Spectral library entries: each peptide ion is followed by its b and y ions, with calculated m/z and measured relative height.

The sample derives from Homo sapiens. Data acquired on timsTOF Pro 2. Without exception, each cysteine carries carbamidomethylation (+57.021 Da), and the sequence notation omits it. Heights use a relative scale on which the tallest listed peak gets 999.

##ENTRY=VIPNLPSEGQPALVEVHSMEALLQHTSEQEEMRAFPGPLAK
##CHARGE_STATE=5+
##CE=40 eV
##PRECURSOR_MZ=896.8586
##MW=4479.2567
# mass/charge, Abundance, assignment
424.255, 882, b4
537.340, 636, b5
544.308, 999, y10^2
582.361, 525, y6
729.429, 694, y7
801.901, 545, y14^2
845.417, 694, y15^2
895.941, 487, y16^2
907.488, 785, b9
1035.547, 474, b10
1203.637, 506, b12
$$$$

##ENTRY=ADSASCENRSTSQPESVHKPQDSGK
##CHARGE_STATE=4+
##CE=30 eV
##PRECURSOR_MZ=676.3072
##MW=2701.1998
# mass/charge, Abundance, assignment
496.199, 586, b9^2
590.238, 999, b11^2
631.305, 239, y6
759.400, 694, y7
762.376, 900, y14^2
896.458, 198, y8
903.882, 74, b17^2
$$$$

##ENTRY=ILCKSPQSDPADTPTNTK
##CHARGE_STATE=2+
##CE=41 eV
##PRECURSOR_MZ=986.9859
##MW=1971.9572
# mass/charge, Abundance, assignment
248.160, 404, y2
515.301, 999, b4
661.352, 682, y6
776.378, 325, y7
944.468, 262, y9
1029.503, 349, b9
1312.620, 317, b12
1371.639, 555, y13
$$$$

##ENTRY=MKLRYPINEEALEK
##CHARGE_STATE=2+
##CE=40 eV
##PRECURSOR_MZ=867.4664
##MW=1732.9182
# mass/charge, Abundance, assignment
389.239, 908, y3
460.277, 999, y4
589.319, 747, y5
718.362, 504, y6
832.405, 717, y7
1458.777, 858, b12
$$$$

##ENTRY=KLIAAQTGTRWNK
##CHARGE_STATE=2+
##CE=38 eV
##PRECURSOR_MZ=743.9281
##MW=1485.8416
# mass/charge, Abundance, assignment
242.186, 671, b2
426.307, 967, b4
603.336, 431, y4
625.403, 687, b6
704.384, 863, y5
761.405, 799, y6
862.453, 767, y7
990.512, 631, y8
1061.549, 999, y9
1132.586, 791, y10
1245.670, 616, y11
1358.754, 759, y12
$$$$

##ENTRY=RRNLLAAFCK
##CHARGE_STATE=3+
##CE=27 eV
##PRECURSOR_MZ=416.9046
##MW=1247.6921
# mass/charge, Abundance, assignment
362.732, 630, b6^2
398.251, 999, b7^2
471.785, 539, b8^2
525.249, 305, y4
551.801, 657, b9^2
596.286, 523, y5
653.421, 289, b5
724.458, 315, b6
795.495, 363, b7
$$$$

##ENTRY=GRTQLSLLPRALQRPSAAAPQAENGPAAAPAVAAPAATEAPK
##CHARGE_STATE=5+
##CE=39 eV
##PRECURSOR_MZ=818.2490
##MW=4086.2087
# mass/charge, Abundance, assignment
315.203, 691, y3
513.285, 704, y11^2
545.293, 60, y5
597.330, 999, y13^2
616.330, 744, y6
632.848, 637, y14^2
643.352, 436, b6
653.901, 738, b12^2
784.420, 537, y8
837.944, 442, y19^2
844.508, 677, b15^2
855.457, 617, y9
926.494, 295, y10
1025.563, 396, y11
1096.600, 456, y12
1193.652, 490, y13
1193.711, 322, b11
1264.690, 879, y14
1292.707, 309, b25^2
$$$$